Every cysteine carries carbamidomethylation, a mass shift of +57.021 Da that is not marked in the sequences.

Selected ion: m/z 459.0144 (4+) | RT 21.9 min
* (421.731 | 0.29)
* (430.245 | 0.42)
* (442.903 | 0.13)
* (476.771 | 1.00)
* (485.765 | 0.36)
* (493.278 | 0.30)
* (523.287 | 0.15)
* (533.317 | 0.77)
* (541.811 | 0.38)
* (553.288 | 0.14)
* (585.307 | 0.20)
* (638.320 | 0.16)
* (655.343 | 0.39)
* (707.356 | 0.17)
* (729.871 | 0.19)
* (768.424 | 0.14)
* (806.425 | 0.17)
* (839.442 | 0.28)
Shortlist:
- DLKPSNLLINHRGEVK (highly likely, 90%)
PTMs: none
Molecular formula: C80H137N25O24
Calculated monoisotopic mass: 1832.0268 Da
Precursor mass error: +0.9 ppm
Share of listed intensity explained: 51%
Bonds covered: 4 of 15
Neutral mass: 1832.028 Da
Ion assignments:
- y(8) 2+, 476.771
- b(5)-H2O, 523.287
- y(9) 2+, 533.317
- b(6)-NH3, 638.320
- b(6), 655.343
- b(7), 768.424
- y(7), 839.442

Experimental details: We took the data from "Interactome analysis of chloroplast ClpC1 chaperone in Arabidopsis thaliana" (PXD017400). Sample species: Arabidopsis thaliana. The sample: material: rosette leaf, StrepTactin affinity eluate. Digestion enzyme: trypsin. Which instrument? Q Exactive.